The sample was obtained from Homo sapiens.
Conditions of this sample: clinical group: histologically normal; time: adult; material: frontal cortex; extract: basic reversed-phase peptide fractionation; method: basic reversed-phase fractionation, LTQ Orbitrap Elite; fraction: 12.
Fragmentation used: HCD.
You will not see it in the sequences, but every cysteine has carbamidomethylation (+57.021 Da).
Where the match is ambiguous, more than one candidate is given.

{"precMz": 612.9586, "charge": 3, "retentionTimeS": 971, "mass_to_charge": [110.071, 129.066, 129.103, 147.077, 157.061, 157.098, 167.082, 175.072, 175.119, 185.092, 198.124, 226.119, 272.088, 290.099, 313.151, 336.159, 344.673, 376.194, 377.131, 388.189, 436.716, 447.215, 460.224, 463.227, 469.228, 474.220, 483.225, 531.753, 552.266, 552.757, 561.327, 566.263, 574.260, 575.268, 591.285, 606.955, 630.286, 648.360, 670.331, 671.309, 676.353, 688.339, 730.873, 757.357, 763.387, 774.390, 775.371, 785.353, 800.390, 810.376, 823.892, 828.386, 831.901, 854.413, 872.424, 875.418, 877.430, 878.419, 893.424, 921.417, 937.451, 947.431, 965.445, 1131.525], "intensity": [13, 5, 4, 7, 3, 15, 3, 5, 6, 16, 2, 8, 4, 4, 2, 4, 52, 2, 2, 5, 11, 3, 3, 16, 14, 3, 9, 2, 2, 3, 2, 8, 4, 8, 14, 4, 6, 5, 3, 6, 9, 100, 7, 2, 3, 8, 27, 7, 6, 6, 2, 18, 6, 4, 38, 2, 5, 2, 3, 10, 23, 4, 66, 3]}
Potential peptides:
  SSDSPRPTHPSPQSSNR - 0.99
Modifications: none
Chemical formula: C73H117N27O29
Theoretical neutral mass: 1835.8511 Da
Precursor error: +1.6 ppm
Share of listed intensity explained: 87%
Bonds covered: 13 of 16
From protein: Calmodulin-regulated spectrin-associated protein 2 (CAMSAP2, Q08AD1)
Protein's organism: Homo sapiens
Precursor neutral mass: 1835.854 Da
Annotated peaks: 110.071 [imm. H]; 147.077 [a2]; 157.061 [b2-H2O]; 157.098 [SP-CO internal]; 167.082 [SP-H2O internal]; 175.072 [b2]; 175.119 [y1]; 185.092 [SP internal]; 198.124 [PQ-CO internal]; 226.119 [PQ internal]; 272.088 [b3-H2O]; 290.099 [b3]; 313.151 [SPQ internal]; 336.159 [y6-NH3++]; 344.673 [y6++]; 376.194 [y3]; 377.131 [b4]; 388.189 [y7++]; 436.716 [y8++]; 463.227 [y4]; 474.220 [b9-H2O++]; 483.225 [b9++]; 531.753 [b10++]; 566.263 [b11-H2O++]; 574.260 [y5-NH3]; 575.268 [b11++]; 591.285 [y5]; 606.955 [precursor-H2O+++]; 630.286 [b6]; 670.331 [y6-H2O]; 671.309 [y6-NH3]; 688.339 [y6]; 730.873 [y13++]; 757.357 [y7-H2O]; 774.390 [y14++]; 775.371 [y7]; 800.390 [a8]; 810.376 [b8-H2O]; 828.386 [b8]; 831.901 [y15++]; 854.413 [y8-H2O]; 872.424 [y8]; 875.418 [y16++]; 937.451 [a9]; 947.431 [b9-H2O]; 965.445 [b9]; 1131.525 [b11-H2O]